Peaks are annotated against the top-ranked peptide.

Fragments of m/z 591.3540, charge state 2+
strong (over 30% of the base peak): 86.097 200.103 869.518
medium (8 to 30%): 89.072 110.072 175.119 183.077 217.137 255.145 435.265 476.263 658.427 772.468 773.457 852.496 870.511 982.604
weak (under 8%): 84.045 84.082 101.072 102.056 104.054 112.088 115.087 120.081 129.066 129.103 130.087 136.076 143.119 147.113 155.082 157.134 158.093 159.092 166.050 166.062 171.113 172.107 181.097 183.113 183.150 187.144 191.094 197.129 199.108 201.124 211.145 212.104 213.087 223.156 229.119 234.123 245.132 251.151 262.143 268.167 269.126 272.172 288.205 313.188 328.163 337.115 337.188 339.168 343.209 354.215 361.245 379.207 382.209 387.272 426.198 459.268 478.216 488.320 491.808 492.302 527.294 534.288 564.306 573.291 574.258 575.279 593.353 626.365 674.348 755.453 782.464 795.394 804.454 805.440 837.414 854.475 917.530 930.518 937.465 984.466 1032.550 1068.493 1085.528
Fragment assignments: 869.518: y8+, 200.103: b2+, 86.097: imm. L/I, 183.077: b2-NH3+, 982.604: y9+, 175.119: y1+, 658.427: y6+, 435.265: y8++, 852.496: y8-NH3+, 772.468: y7+, 313.188: b3+, 488.320: y4+, 171.113: internal GL, 212.104: internal PN, 172.107: a2+, 183.113: internal TV-H2O, 101.072: imm. Q, 491.808: y9++, 112.088: imm. R-NH3, 84.045: imm. Q-NH3, 288.205: y2+, 143.119: internal GL-CO, 183.150: internal LP-CO, 269.126: internal PNG, 158.093: y1-NH3+, 201.124: internal TV, 211.145: internal LP, 387.272: y3+, 382.209: internal LPNG
Shortlist: {"AQLPNGLTVLR": "99%"}
Chemical formula: C52H92N16O15
Monoisotopic mass: 1180.6928 Da
Mass error: +0.5 ppm
Organism: Streptomyces rimosus
Observed mass: 1180.693 Da

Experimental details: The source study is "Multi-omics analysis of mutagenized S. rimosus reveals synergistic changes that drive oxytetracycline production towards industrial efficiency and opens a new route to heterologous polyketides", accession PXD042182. organism=Streptomyces rimosus subsp. rimosus. Sample conditions: material: cells. enzyme=trypsin. Instrument for these spectra: Q Exactive HF. Fragment peaks have been charge-reduced to 1+ wherever their charge could be determined.